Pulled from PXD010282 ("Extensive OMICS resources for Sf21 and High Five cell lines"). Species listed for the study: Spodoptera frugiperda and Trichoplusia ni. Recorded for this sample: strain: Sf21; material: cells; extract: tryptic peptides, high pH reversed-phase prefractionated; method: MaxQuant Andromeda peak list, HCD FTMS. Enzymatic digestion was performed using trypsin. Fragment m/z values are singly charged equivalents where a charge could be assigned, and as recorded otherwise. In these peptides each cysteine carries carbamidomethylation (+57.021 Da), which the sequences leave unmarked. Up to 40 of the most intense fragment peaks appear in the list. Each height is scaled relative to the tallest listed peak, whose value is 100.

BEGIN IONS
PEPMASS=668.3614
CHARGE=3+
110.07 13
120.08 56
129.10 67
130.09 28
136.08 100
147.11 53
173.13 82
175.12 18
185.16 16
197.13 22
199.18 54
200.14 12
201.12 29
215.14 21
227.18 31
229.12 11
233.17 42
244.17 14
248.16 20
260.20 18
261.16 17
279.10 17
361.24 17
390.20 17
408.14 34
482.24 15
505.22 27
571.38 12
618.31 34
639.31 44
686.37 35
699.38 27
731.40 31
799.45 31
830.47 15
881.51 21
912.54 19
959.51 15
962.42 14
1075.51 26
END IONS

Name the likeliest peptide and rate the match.
* LIVKPDNTYEVLIDNEK 0.99

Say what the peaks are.
immonium Y 136.08 | y1-H2O+ 129.10 | a2+ 199.18 | y1+ 147.11 | y5+ 618.31 | y6+ 731.40 | b2+ 227.18 | y1-NH3+ 130.09 | y4+ 505.22 | b8+ 881.51 | y3+ 390.20 | y7+ 830.47 | y8+ 959.51

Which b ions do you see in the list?
b2 and b8.

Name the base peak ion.
What appears at m/z 136.08 is immonium Y, namely the immonium ion of tyrosine.

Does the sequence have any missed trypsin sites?
No missed cleavages.